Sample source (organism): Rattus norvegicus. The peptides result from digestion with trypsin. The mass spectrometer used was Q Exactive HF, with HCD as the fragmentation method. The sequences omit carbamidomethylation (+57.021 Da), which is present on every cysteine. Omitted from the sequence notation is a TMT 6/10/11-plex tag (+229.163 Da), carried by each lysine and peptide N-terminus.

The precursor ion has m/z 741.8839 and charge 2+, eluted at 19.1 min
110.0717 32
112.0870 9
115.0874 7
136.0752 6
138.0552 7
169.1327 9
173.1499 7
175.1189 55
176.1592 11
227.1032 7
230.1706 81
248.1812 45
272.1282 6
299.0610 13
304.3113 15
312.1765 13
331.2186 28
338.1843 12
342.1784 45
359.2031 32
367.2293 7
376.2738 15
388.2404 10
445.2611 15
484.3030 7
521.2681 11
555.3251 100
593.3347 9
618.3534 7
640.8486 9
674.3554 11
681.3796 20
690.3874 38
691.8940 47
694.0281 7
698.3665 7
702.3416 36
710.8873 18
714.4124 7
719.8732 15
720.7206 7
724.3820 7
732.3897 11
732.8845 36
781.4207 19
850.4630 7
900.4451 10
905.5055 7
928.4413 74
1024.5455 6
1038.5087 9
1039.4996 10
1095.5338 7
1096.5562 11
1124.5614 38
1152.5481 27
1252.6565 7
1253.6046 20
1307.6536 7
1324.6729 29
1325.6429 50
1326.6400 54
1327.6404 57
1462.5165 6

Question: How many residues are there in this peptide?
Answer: Residues: 12.

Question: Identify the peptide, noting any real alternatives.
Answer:
- TGGPCPEPVPSR - 0.99

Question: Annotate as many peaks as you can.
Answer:
y1 175.12
y3 359.20
y5 555.33
y7 781.42
y9 1038.51
y10 1095.53
y11 1152.55
b1 331.22
b2 388.24
b3 445.26
b5 702.34
b7 928.44
b9 1124.56
y3-NH3 342.18
a7 900.45
prec-H2O++ 732.88
immonium R-NH3 112.09
intact tag 230.17

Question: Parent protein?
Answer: Transforming, acidic coiled-coil containing protein 1 (Tacc1, A0ABK0LGK2), residues 231 to 242.

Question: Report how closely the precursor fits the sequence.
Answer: Theory gives m/z 741.8823; the error is then +2.2 ppm.

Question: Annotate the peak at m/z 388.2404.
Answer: The peak at m/z 388.2404 is the ion b2, which here means the first 2 residues (TG), charge 1+.